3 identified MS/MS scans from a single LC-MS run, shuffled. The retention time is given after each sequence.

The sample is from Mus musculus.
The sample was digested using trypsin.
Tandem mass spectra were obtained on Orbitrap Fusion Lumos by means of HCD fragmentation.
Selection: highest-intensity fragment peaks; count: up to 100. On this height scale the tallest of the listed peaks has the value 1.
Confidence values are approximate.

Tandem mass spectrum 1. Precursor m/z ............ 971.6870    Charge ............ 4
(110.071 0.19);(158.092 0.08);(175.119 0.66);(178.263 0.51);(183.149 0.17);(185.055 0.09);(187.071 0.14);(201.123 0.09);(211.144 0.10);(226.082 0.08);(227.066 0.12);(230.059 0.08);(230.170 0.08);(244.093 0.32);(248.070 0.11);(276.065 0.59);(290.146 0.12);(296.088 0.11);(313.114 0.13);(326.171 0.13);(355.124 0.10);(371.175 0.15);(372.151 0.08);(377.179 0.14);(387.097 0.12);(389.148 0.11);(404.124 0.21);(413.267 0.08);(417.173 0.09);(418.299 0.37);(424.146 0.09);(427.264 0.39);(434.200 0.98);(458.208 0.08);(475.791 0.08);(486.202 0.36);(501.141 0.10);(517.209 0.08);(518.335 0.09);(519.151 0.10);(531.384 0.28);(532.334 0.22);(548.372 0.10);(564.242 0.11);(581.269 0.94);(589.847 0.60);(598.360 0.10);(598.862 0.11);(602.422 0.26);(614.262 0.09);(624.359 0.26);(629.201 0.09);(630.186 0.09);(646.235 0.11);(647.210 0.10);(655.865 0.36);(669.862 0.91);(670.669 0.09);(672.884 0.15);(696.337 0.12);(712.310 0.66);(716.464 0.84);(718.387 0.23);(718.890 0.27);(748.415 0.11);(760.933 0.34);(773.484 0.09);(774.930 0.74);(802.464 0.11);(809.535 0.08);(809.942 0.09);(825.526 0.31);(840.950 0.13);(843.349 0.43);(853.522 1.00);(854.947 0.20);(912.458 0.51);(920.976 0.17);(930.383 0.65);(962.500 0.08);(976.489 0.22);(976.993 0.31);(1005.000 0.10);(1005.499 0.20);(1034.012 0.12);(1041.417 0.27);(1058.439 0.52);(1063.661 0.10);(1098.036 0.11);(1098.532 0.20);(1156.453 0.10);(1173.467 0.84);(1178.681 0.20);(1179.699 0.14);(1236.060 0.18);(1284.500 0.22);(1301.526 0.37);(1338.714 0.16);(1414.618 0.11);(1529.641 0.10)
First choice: [TMTpro]-LLANHPLDC[Carbamidomethyl]PIC[Carbamidomethyl]DQGGEC[Carbamidomethyl]DLQDQSMMFGSDR [99%]
Fragment matches: 175.119 y1 | 290.146 y2 | 377.179 y3 | 434.200 y4 | 581.269 y5 | 712.310 y6 | 843.349 y7 | 930.383 y8 | 1058.439 y9 | 1173.467 y10 | 1301.526 y11 | 1414.618 y12 | 1529.641 y13 | 418.299 b1 | 531.384 b2 | 602.422 b3 | 716.464 b4 | 853.522 b5 | 427.264 b5++ | 475.791 b6++ | 1063.661 b7 | 532.334 b7++ | 1178.681 b8 | 589.847 b8++ | 1338.714 b9 | 669.862 b9++ | 718.387 b10++ | 774.930 b11++ | 854.947 b12++ | 912.458 b13++ | 976.489 b14++ | 1005.000 b15++ | 1098.036 b17++ | 158.092 y1-NH3 | 417.173 y4-NH3 | 564.242 y5-NH3 | 1041.417 y9-NH3 | 1284.500 y11-NH3 | 825.526 a5 | 183.149 internal-PL-CO | 187.071 internal-GE | 211.144 internal-PL | 244.093 internal-DQ | 248.070 internal-DC[Carbamidomethyl]-CO | 276.065 internal-DC[Carbamidomethyl] | 326.171 internal-PLD | 371.175 internal-C[Carbamidomethyl]PI | 372.151 internal-QDQ | 389.148 internal-LDC[Carbamidomethyl] | 404.124 internal-C[Carbamidomethyl]DQ | 486.202 internal-PLDC[Carbamidomethyl] | 517.209 internal-IC[Carbamidomethyl]DQ | 614.262 internal-PIC[Carbamidomethyl]DQ | 696.337 internal-PLDC[Carbamidomethyl]PI | 110.071 Imm-H | 718.890 b10++ isotope | 976.993 b14++ isotope | 1005.499 b15++ isotope | 1098.532 b17++ isotope
Elution time: 76.0 minutes

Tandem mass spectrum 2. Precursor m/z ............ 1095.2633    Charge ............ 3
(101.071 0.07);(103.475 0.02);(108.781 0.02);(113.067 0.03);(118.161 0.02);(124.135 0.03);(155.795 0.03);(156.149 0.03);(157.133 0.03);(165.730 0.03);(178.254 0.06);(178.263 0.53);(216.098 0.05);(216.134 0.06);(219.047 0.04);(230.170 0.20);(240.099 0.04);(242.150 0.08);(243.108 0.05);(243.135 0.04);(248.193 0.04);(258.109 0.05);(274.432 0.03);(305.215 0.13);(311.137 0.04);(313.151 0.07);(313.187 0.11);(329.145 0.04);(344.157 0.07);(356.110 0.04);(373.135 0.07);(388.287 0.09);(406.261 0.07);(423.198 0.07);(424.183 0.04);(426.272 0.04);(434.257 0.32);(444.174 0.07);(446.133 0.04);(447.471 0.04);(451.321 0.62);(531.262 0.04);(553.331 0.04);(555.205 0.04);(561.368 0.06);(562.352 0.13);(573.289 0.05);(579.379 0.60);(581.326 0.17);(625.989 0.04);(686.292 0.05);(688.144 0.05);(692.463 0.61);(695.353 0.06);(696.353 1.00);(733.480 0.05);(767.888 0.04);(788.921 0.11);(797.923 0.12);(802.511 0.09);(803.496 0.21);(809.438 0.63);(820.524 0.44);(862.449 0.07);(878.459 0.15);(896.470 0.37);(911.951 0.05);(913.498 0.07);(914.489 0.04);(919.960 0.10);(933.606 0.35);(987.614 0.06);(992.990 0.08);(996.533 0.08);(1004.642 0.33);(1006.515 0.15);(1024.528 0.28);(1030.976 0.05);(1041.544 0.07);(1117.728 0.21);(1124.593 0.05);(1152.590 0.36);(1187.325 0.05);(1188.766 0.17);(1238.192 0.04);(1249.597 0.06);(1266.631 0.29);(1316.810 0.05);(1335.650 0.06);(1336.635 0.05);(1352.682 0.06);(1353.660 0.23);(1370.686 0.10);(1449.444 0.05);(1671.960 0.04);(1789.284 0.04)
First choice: EFDISQQNSK[TMTpro]IEDEQALALQLQK[TMTpro] [99%]
Fragment matches: 451.321 y1 | 579.379 y2 | 692.463 y3 | 820.524 y4 | 933.606 y5 | 1004.642 y6 | 1117.728 y7 | 1188.766 y8 | 797.923 b11++ | 862.449 b12++ | 919.960 b13++ | 561.368 y2-H2O | 562.352 y2-NH3 | 802.511 y4-H2O | 803.496 y4-NH3 | 987.614 y6-NH3 | 788.921 b11-H2O++ | 311.137 internal-EQA-H2O | 313.187 internal-QAL | 329.145 internal-EQA | 344.157 internal-SQQ | 373.135 internal-DEQ | 426.272 internal-LALQ | 444.174 internal-DEQA | 101.071 Imm-Q | 305.215 intact tag
Elution time: 73.9 minutes

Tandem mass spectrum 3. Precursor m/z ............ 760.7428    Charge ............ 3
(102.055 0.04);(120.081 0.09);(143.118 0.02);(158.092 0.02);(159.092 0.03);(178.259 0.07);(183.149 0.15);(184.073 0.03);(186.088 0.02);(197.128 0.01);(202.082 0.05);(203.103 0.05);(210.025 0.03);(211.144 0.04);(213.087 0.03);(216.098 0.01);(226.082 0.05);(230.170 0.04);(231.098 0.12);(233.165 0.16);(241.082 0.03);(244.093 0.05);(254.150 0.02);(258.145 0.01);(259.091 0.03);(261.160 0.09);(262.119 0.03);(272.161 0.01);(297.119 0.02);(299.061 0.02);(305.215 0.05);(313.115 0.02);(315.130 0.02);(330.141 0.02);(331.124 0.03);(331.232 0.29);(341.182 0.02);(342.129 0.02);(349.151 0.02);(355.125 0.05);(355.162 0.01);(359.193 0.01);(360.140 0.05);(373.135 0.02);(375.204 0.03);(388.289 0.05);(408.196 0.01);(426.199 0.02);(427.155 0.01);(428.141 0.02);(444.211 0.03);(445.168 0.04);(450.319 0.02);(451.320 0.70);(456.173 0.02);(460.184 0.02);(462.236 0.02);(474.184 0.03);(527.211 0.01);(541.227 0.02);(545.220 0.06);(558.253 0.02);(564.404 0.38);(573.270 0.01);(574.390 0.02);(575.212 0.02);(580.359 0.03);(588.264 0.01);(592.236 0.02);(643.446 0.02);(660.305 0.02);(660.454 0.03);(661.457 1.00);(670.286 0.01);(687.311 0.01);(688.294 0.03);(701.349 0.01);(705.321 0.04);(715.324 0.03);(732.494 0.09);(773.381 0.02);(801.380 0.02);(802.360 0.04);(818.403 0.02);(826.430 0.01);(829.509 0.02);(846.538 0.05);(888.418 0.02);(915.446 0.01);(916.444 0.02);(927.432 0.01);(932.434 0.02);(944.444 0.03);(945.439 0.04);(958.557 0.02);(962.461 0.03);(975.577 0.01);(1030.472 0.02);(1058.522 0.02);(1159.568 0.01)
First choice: IFNSGADLSGITEENAPLK[TMTpro] [99%]
Fragment matches: 451.320 y1 | 564.404 y2 | 661.457 y3 | 331.232 y3++ | 732.494 y4 | 846.538 y5 | 975.577 y6 | 261.160 b2 | 375.204 b3 | 462.236 b4 | 705.321 b7 | 818.403 b8 | 962.461 b10 | 643.446 y3-H2O | 829.509 y5-NH3 | 958.557 y6-NH3 | 573.270 b6-NH3 | 687.311 b7-H2O | 688.294 b7-NH3 | 801.380 b8-NH3 | 888.418 b9-NH3 | 944.444 b10-H2O | 945.439 b10-NH3 | 1058.522 b11-NH3 | 1159.568 b12-NH3 | 233.165 a2 | 158.092 internal-NA-CO | 183.149 internal-PL-CO | 184.073 internal-NS-H2O | 186.088 internal-NA | 202.082 internal-NS | 203.103 internal-TE-CO | 211.144 internal-PL | 213.087 internal-TE-H2O | 216.098 internal-SGA | 226.082 internal-EN-H2O | 231.098 internal-TE | 241.082 internal-EE-H2O | 244.093 internal-EN | 254.150 internal-GIT-H2O | 258.145 internal-LSG | 259.091 internal-EE | 262.119 internal-FN | 272.161 internal-GIT | 297.119 internal-ENA-H2O | 315.130 internal-ENA | 330.141 internal-NSGA | 331.124 internal-SGAD | 342.129 internal-TEE-H2O | 349.151 internal-FNS | 355.125 internal-EEN-H2O | 359.193 internal-SGIT | 360.140 internal-TEE | 373.135 internal-EEN | 474.184 internal-TEEN | 102.055 Imm-E | 120.081 Imm-F | 305.215 intact tag
Elution time: 66.9 minutes